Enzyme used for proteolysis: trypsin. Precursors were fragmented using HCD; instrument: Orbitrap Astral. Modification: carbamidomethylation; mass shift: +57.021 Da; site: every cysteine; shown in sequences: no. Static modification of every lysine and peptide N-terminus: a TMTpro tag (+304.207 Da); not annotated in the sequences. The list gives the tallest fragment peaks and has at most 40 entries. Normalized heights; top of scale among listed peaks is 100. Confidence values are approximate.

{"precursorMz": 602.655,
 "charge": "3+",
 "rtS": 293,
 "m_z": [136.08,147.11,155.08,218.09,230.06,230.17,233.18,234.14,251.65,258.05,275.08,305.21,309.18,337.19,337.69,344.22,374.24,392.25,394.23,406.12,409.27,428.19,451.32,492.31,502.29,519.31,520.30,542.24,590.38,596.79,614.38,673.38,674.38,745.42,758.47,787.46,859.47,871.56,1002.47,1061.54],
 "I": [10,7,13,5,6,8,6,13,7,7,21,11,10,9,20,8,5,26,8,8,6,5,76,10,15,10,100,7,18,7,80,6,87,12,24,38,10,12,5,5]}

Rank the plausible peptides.
  SQPGLCNMYK - 99%

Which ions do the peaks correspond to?
136.08: immonium Y, 155.08: internal PG, 275.08: internal CN, 305.21: intact tag, 392.25: b1, 406.12: internal CNM, 428.19: internal PGLC, 451.32: y1, 492.31: a2, 502.29: b2-18, 520.30: b2, 542.24: internal PGLCN, 614.38: y2, 674.38: b4, 745.42: y3, 787.46: b5, 859.47: y4, 1002.47: y5-17, 1061.54: b7

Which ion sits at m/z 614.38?
Assignment for m/z 614.38: y2, i.e. the last 2 residues (YK), charge 1+.

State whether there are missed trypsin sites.
Missed cleavages: none.

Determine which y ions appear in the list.
y1, y2, y3 and y4.